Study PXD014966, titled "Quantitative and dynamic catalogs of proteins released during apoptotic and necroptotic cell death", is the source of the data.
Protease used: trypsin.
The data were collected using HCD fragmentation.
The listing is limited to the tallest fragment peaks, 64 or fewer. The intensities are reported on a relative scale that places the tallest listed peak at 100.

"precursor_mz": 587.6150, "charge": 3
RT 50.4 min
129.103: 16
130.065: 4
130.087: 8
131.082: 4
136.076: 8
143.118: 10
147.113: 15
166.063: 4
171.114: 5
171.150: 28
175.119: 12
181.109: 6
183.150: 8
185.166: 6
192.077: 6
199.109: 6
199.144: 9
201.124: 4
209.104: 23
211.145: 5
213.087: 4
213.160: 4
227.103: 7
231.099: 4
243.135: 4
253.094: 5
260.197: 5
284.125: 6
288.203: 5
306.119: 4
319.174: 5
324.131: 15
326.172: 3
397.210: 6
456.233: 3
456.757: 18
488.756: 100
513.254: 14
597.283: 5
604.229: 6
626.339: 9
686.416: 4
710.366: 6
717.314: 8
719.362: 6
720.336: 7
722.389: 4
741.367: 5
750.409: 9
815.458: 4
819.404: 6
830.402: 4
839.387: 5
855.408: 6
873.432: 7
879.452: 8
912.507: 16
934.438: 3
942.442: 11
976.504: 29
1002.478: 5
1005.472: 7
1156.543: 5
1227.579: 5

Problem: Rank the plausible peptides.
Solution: {"AHDPLADVSNDLGHSGR": 0.99}

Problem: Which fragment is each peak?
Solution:
- 175.119: y1+
- 181.109: a2+
- 209.104: b2+
- 306.119: b3-H2O+
- 319.174: y3+
- 324.131: b3+
- 326.172: int. DPL
- 397.210: int. DPLA
- 456.233: y4+
- 513.254: y5+
- 626.339: y6+
- 719.362: y14++
- 720.336: b7+
- 741.367: y7+
- 819.404: b8+
- 855.408: y8+
- 942.442: y9+
- 1156.543: y11+
- 1227.579: y12+

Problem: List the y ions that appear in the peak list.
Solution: y1, y3, y4, y5, y6, y7, y8, y9, y11, y12 and y14.

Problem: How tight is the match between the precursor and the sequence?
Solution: Theory gives m/z 587.6152; the error is then -0.3 ppm.

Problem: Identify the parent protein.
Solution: RNA polymerase II elongation factor ELL (ELL, P55199), residues 393 to 409.

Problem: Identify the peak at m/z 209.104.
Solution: m/z 209.104 is due to b2+, that is, the first 2 residues (AH), charge 1+.